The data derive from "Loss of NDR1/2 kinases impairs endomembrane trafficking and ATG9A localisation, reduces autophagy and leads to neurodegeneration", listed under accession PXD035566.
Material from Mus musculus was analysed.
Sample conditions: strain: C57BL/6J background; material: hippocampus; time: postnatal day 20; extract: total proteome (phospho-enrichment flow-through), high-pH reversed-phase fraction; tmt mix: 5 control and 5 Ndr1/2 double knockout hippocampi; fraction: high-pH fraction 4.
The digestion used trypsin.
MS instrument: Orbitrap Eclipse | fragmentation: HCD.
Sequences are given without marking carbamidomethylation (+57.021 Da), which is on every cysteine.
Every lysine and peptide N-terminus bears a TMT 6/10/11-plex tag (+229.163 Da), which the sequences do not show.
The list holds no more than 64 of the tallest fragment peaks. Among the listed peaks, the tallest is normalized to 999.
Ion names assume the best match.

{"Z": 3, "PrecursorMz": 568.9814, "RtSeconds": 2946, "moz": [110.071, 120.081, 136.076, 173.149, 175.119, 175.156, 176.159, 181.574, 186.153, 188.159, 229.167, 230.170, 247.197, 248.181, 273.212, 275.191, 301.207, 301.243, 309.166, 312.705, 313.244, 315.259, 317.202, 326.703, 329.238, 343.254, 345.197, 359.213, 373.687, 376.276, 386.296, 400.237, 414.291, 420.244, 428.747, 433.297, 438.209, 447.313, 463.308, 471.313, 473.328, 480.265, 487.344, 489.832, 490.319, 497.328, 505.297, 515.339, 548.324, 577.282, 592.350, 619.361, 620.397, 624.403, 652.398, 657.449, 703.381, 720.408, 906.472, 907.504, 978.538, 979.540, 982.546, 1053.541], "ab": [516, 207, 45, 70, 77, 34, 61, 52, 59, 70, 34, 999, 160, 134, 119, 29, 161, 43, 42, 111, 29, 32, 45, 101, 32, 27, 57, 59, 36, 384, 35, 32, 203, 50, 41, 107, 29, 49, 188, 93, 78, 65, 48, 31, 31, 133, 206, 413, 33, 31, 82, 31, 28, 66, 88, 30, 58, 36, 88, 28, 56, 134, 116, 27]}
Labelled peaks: cleaved tag = 230.170 | immonium H = 110.071 | b3 = 515.339 | y1 = 376.276 | immonium F = 120.081 | b2 = 414.291 | y2 = 463.308 | b1 = 301.207 | b3-H2O = 497.328 | a1 = 273.212 | b4 2+ = 326.703 | b4 = 652.398 | y6 = 906.472 | y3 = 592.350 | a4 = 624.403 | y4-NH3 = 703.381 | a3 = 487.344 | b6 2+ = 428.747 | y4 = 720.408 | a2 = 386.296 | b5 2+ = 400.237 | y7 = 1053.541
Rank 1: ALTHFGEQESK
ID confidence: very high, 99%
Monoisotopic mass: 1703.9248 Da | Matched intensity: 61% | Bond coverage: 10 of 10 | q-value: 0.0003 | Organism: Mus musculus | Stretches of unproven order: none